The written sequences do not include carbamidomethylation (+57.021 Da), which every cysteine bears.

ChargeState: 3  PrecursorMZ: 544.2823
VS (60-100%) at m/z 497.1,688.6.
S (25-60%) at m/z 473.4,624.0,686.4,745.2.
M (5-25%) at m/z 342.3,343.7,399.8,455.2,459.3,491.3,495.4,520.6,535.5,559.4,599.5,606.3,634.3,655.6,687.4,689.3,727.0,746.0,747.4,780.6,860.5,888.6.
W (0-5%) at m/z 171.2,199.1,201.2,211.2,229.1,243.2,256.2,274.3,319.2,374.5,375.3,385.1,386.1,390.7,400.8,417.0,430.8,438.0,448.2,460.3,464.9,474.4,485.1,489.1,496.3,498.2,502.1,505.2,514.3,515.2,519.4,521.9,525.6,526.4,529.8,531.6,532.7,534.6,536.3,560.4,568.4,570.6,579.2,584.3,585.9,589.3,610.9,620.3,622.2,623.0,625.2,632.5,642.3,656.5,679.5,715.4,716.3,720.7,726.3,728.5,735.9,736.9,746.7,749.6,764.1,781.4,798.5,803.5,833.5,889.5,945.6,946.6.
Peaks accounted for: 274.3 -> y2, 589.3 -> y4, 686.4 -> y5, 833.5 -> y6, 495.4 -> y7^2, 559.4 -> y8^2, 624.0 -> y9^2, 688.6 -> y10^2, 459.3 -> y10^3, 745.2 -> y11^2, 497.1 -> y11^3, 520.6 -> y12^3, 385.1 -> b4, 514.3 -> b5, 642.3 -> b6, 798.5 -> b7, 399.8 -> b7^2, 473.4 -> b8^2, 521.9 -> b9^2, 386.1 -> b4+i, 687.4 -> y5+i
Sequence: AAIEEQRFPEWVR (0.99)
Mods: none; Molecular formula: C74H111N21O21; Monoisotopic mass: 1629.8263 Da; Precursor mass error: -0.8 ppm; Intensity explained: 59%; Bond coverage: 10 of 12; Organism: Chlamydomonas reinhardtii; Stretches of unproven order: E10-W11, V12-R13

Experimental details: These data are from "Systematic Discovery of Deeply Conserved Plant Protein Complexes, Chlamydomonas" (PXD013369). Sample source (organism): Chlamydomonas reinhardtii. Sample conditions: run type: fraction series; strain: UTEX 2337 (cell wall-less); material: whole cells; extract: nuclear extract (CelLytic PN kit); method: size exclusion fractionation (BioSep-SEC-s4000), Orbitrap Fusion; fraction: 27. Digestion enzyme: trypsin. Low-resolution MS/MS; allow 0.5 m/z on fragment masses.